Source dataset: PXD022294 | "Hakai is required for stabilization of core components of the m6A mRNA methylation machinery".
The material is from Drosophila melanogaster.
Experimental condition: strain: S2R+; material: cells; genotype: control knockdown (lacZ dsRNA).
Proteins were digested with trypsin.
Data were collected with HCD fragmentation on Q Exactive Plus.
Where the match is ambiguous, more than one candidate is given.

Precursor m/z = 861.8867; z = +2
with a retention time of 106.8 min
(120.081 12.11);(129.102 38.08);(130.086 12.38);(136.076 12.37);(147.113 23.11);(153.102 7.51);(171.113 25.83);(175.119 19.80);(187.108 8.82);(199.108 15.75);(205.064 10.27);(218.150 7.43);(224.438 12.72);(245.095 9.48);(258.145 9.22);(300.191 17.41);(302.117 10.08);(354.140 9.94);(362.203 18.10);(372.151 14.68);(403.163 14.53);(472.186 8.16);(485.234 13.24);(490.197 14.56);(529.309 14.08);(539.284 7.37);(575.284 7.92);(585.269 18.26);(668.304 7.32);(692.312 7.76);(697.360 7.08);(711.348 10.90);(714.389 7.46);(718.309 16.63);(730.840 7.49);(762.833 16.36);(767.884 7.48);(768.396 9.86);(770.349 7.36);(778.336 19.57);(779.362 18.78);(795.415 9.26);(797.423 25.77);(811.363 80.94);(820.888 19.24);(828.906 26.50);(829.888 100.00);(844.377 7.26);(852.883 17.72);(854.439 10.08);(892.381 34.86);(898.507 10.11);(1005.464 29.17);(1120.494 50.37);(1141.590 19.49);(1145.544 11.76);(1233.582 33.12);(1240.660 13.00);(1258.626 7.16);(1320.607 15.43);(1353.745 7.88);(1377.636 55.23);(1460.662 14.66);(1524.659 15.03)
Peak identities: 829.888 = precursor-CH4SO^2; 811.363 = y14^2; 1377.636 = y12; 1120.494 = y9; 129.102 = y1-H2O; 892.381 = y7; 1233.582 = y10; 1005.464 = y8; 171.113 = a2; 147.113 = y1; 778.336 = y6; 779.362 = y14-CH4SO^2; 585.269 = b6-H2O; 362.203 = y3; 852.883 = precursor-H2O^2; 718.309 = b7; 762.833 = y13^2; 199.108 = b2; 1320.607 = y11; 1524.659 = y13; 1460.662 = y13-CH4SO; 490.197 = b5; 403.163 = b4; 130.086 = y1-NH3; 205.064 = int. M(ox)G; 302.117 = int. PM(ox)G; 245.095 = int. PM(ox); 258.145 = y2-NH3; 472.186 = b5-H2O; 730.840 = y13-CH4SO^2; 539.284 = b6-CH4SO
ID: TPM(ox)GSIDLNSC(nem)TSQK - 99%
Modified residues: oxidation on M3 and N-ethylmaleimide on C11
Calculated monoisotopic mass: 1721.7600 Da
Precursor mass error: -0.7 ppm
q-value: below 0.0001
Organism: Drosophila melanogaster
Measured neutral mass: 1721.759 Da
Order not shown by the fragments: S10-T12, S13-Q14